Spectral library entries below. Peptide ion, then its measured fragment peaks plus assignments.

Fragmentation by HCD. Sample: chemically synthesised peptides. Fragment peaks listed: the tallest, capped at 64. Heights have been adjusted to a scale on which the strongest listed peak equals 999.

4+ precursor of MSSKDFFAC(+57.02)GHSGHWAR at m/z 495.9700
104.053 | 133 immonium M
110.071 | 423 immonium H
120.081 | 787 immonium F
129.102 | 999
130.086 | 93
133.043 | 128 immonium C(cam)
136.076 | 153
146.063 | 182
147.113 | 114
159.092 | 87 immonium W
167.092 | 93
175.118 | 269 y1
191.085 | 180 a2
199.181 | 108
216.134 | 166 internal SK
219.079 | 131 b2
228.134 | 110
235.107 | 105 internal DF-CO
244.165 | 160
246.155 | 157 y2
263.102 | 137 internal DF
267.149 | 116
319.172 | 85
356.491 | 99 y9+++
408.195 | 107
410.170 | 118 internal DFF
416.702 | 103 y7-H2O++
418.190 | 99 internal SSKD
418.245 | 191
419.872 | 145
425.706 | 265 y7++
432.235 | 312 y3
439.202 | 111
454.216 | 263 y8++
525.226 | 143 y9-H2O++
525.726 | 146 y9-NH3++
534.232 | 699 y9++
537.268 | 86
559.252 | 177 y14+++
560.755 | 110
565.264 | 163
569.293 | 130 y4
569.751 | 893 y10++
588.268 | 132 y15+++
600.338 | 94
611.271 | 157
617.273 | 500 y16+++
618.355 | 259
626.316 | 384 y5
629.304 | 270
643.283 | 510 y11++
684.333 | 142
696.303 | 214 b6
712.326 | 92
713.354 | 752 y6
716.820 | 370 y12++
763.402 | 183
774.329 | 728 y13++
838.378 | 149 y14++
850.407 | 157 y7
877.436 | 88
907.432 | 302 y8
1067.462 | 139 y9
1138.500 | 105 y10
Match confidence: almost certain

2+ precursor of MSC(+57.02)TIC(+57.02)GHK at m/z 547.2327
129.102 | 28 y1-H2O
130.086 | 41 y1-NH3
133.043 | 171 immonium C(cam)
146.063 | 118
147.113 | 124 y1
169.133 | 25
191.085 | 388 a2
219.080 | 324 b2
248.070 | 63 internal SC(+57.02)
262.086 | 35 internal C(+57.02)T
270.091 | 26
284.171 | 71 y2
341.193 | 179 y3
349.172 | 24 y6-H2O++
355.117 | 25 internal C(+57.02)GH
361.100 | 268 b3-H2O
371.138 | 43
375.173 | 40
379.110 | 84 b3
389.148 | 93
407.720 | 28
427.203 | 49
429.191 | 98 y7-H2O++
429.686 | 74 y7-NH3++
430.181 | 26
438.196 | 801 y7++
462.144 | 59 b4-H2O
472.707 | 109 y8-H2O++
477.702 | 25
480.158 | 65 b4
481.712 | 999 y8++
486.705 | 58
492.723 | 104
497.263 | 131
501.223 | 457 y4
523.231 | 26
529.221 | 44
529.716 | 57
537.754 | 26
538.227 | 415 p-H2O++
565.247 | 31 a5
569.252 | 25
575.231 | 51 b5-H2O
593.240 | 25 b5
596.298 | 31
614.307 | 398 y5
697.346 | 62 y6-H2O
715.355 | 717 y6
729.278 | 42
747.285 | 26
749.340 | 27
774.353 | 27
816.310 | 37
857.374 | 52 y7-H2O
858.365 | 40 y7-NH3
875.385 | 768 y7
896.466 | 80
919.362 | 29 a8
944.405 | 82 y8-H2O
947.353 | 75 b8
962.418 | 821 y8
965.364 | 40
972.401 | 35
995.467 | 25
Match confidence: almost certain

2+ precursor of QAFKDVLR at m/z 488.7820
110.071 | 93
120.081 | 305 immonium F
129.102 | 999
130.086 | 143
136.076 | 78
143.118 | 26
144.066 | 30
147.113 | 268
154.098 | 177
155.081 | 139
156.077 | 90
158.092 | 42 y1-NH3
159.091 | 60
172.061 | 28
172.107 | 104 a2
175.119 | 288 y1
182.092 | 199 b2-H2O
183.076 | 30 b2-NH3
191.118 | 26
200.102 | 56 b2
217.136 | 75
218.137 | 31
226.118 | 45
226.155 | 28
228.171 | 38
240.133 | 40
244.166 | 27
246.181 | 244
255.145 | 30
271.177 | 60 y2-NH3
276.171 | 55 internal FK
288.203 | 67 y2
307.186 | 53 y5-NH3++
315.700 | 71 y5++
316.129 | 33
329.159 | 36 b3-H2O
339.165 | 38
361.209 | 56
387.271 | 348 y3
389.234 | 37 y6++
391.197 | 29 internal FKD
414.129 | 62
424.755 | 29 y7++
431.155 | 84
458.237 | 33 b4-NH3
468.227 | 25
471.265 | 23
472.240 | 31
479.777 | 216 p-H2O++
480.272 | 211 p-NH3++
485.275 | 28 y4-NH3
502.299 | 539 y4
554.272 | 23
559.252 | 54
572.283 | 27 b5-H2O
573.267 | 66 b5-NH3
613.376 | 35
630.396 | 332 y5
658.322 | 27
676.330 | 106
730.305 | 25
760.437 | 37 y6-NH3
777.461 | 346 y6
848.500 | 82 y7
Match confidence: almost certain

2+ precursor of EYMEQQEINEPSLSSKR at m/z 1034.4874
104.053 | 75 immonium M
175.119 | 172 y1
240.098 | 141 internal EQ-H2O
247.107 | 41
257.125 | 68 internal QQ
258.108 | 149 internal EQ
261.090 | 221 internal ME
265.118 | 264 a2
275.103 | 59 b2-H2O
293.113 | 330 b2
303.213 | 43 y2
351.128 | 40
368.156 | 85 internal EQQ-H2O
369.140 | 114
386.167 | 80 internal EQQ
389.148 | 102 internal MEQ
390.245 | 84 y3
406.141 | 180 b3-H2O
424.153 | 108 b3
477.277 | 163 y4
480.174 | 43
497.203 | 44
498.180 | 37
535.183 | 92 b4-H2O
552.213 | 36 internal YMEQ
553.195 | 73 b4
590.359 | 59 y5
600.332 | 50 internal PSLSSK
646.250 | 54
663.241 | 39 b5-H2O
677.394 | 70 y6
681.256 | 47 b5
725.311 | 35
740.877 | 40
741.367 | 35
749.387 | 43 y13-H2O++
749.880 | 62 y13-NH3++
756.441 | 40 y7-H2O
757.426 | 69 y7-NH3
774.446 | 999 y7
791.301 | 48 b6-H2O
809.307 | 56 b6
885.482 | 49 y8-H2O
888.442 | 36
903.489 | 232 y8
920.342 | 68 b7-H2O
938.352 | 64 b7
999.530 | 42
1000.507 | 121 y9-NH3
1017.531 | 654 y9
1025.487 | 50 p-H2O++
1025.976 | 67 p-NH3++
1113.595 | 48 y10-NH3
1130.614 | 383 y10
1241.643 | 44 y11-H2O
1242.642 | 61 y11-NH3
1259.660 | 376 y11
1369.695 | 43 y12-H2O
1370.693 | 109 y12-NH3
1387.717 | 267 y12
1497.776 | 36 y13-H2O
1498.751 | 70 y13-NH3
1515.779 | 114 y13
1644.818 | 56 y14
Match confidence: almost certain

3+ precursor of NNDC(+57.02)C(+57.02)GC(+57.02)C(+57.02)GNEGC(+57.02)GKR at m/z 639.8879
133.043 | 60 immonium C(cam)
167.044 | 25
175.120 | 65 y1
184.071 | 137
195.040 | 46
201.098 | 44 a2
212.066 | 158 b2-NH3
229.093 | 179 b2
285.083 | 23
289.147 | 49 y5++
310.067 | 101
326.108 | 27 b3-H2O
327.093 | 120 b3-NH3
344.119 | 91 b3
353.671 | 22 y6++
360.235 | 39 y3
410.690 | 24 y7++
439.201 | 92 y8++
470.098 | 31
487.122 | 42 b4-NH3
504.148 | 33 b4
510.702 | 29 y9-NH3++
519.216 | 169 y9++
520.264 | 22 y4
525.516 | 47 y13+++
525.854 | 52 y13+++ isotope
563.857 | 31 y14+++
577.286 | 144 y5
590.524 | 35
599.229 | 156 y10++
601.873 | 55 y15+++
602.207 | 67 y15+++ isotope
605.203 | 33
618.740 | 27 y11-H2O++
619.231 | 57 y11-NH3++
622.539 | 62
622.864 | 101
627.741 | 729 y11++
628.538 | 254
633.890 | 40 p-H2O+++
634.214 | 312 p-NH3+++
664.179 | 24 b5
699.248 | 91 y12-NH3++
706.331 | 56 y6
707.757 | 655 y12++
742.267 | 23
779.258 | 100 y13-NH3++
787.773 | 785 y13++
820.375 | 41 y7
827.769 | 39
836.282 | 60 y14-H2O++
836.776 | 101 y14-NH3++
845.286 | 999 y14++
850.270 | 60
860.369 | 30 y8-NH3
877.397 | 118 y8
885.290 | 38
893.798 | 108 y15-NH3++
898.286 | 28
898.787 | 139
902.304 | 131 y15++
907.299 | 501
1037.421 | 88 y9
1254.478 | 45 y11
Match confidence: almost certain

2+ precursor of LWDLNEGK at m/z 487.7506
102.055 | 53 immonium E
113.107 | 66
120.081 | 397
129.102 | 586 y1-H2O
130.065 | 89
130.086 | 214 y1-NH3
132.081 | 140
136.076 | 165
141.102 | 999
147.113 | 429 y1
158.092 | 61
159.092 | 398 immonium W
170.060 | 131
173.129 | 65
175.119 | 370
183.113 | 51
183.150 | 50
185.165 | 90
186.124 | 67 y2-H2O
187.087 | 245
199.180 | 113
201.123 | 326
204.134 | 405 y2
211.108 | 54
213.160 | 63
215.138 | 96
227.154 | 74
227.176 | 105
228.134 | 115
229.118 | 215
233.165 | 59
242.150 | 55
242.186 | 55
243.134 | 53
244.092 | 167
256.130 | 102
258.146 | 58
260.197 | 342
261.157 | 52
271.176 | 90
272.175 | 488 a2
285.088 | 81
288.203 | 75
300.171 | 77 b2
302.115 | 132
315.166 | 308 y3-H2O
333.177 | 231 y3
343.160 | 161 internal DLN
375.226 | 74
412.184 | 51
415.199 | 80 b3
422.696 | 54 y7-NH3++
430.195 | 162 y4-NH3
447.219 | 329 y4
470.309 | 51
472.208 | 59
560.304 | 301 y5
658.297 | 100
664.381 | 56
675.330 | 638 y6
734.453 | 49
763.442 | 115
861.410 | 215 y7
862.395 | 94
Match confidence: almost certain